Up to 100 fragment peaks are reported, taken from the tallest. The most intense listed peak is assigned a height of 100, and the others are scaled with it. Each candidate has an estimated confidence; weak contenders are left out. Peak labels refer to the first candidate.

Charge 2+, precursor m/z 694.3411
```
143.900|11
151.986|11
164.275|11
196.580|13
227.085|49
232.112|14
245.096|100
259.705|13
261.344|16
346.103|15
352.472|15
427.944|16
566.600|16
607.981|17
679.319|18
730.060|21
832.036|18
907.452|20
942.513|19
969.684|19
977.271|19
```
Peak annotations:
227.085 b2-H2O
245.096 b2
942.513 y8
Peptide call: (+42.01)-MANSQPKASQQR
Match confidence: possible
Precursor neutral mass: 1386.668 Da

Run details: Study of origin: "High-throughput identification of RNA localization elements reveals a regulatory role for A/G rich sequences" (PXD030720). organism=Mus musculus. Sample details: material: RNA pull-down eluate from differentiated neuronal cell lysate; extract: desthiobiotinylated RNA affinity purification. The proteins underwent trypsin digestion. MS used: Q Exactive HF. Peaks come from MaxQuant's processed lists, in which most multiply charged fragments are given as 1+.